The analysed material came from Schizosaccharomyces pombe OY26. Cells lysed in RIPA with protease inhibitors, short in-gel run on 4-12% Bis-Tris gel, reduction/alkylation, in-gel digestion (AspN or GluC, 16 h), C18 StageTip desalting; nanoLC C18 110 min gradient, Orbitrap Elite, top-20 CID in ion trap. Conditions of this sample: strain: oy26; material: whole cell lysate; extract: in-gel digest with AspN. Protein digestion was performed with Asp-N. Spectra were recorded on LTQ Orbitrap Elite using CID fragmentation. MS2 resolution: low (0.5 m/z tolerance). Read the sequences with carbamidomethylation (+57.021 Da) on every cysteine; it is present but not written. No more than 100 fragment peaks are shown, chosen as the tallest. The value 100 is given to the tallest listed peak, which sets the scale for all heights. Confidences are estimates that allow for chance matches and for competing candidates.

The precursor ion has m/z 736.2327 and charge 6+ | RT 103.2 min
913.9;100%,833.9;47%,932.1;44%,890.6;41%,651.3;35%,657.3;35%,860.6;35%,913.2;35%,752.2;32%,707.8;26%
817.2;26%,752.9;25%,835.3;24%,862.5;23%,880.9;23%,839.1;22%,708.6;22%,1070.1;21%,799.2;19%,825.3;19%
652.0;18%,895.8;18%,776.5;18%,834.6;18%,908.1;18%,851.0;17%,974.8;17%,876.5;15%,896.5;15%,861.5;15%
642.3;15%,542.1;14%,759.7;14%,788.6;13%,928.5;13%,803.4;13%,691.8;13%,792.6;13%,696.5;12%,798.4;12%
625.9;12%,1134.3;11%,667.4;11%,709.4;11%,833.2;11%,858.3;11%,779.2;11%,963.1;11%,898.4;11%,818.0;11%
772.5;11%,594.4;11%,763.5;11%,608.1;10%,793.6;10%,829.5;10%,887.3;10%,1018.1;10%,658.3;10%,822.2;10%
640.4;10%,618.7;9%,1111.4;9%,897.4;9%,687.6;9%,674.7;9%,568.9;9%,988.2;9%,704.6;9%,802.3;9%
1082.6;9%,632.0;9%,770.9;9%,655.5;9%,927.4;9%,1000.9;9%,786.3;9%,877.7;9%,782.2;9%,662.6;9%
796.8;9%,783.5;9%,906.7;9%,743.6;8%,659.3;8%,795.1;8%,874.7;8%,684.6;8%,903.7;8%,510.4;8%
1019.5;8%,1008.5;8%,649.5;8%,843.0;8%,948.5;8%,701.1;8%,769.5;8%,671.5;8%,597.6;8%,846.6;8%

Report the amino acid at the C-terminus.
It is phenylalanine (F).

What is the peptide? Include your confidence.
DQKAVDAKLLPAIKAIPNMKEYLAASFALSNGDRPHLMKF (0.99)

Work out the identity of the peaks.
y11++	651.3
b6	657.3
b6 iso1	658.3
y6	772.5
y22+++	843.0
y15++	860.6
y24+++	913.2
y7	928.5
b10 or y9-H2O	1082.6
y20++	1134.3

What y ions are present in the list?
y6, y7, y11, y15, y20, y22 and y24.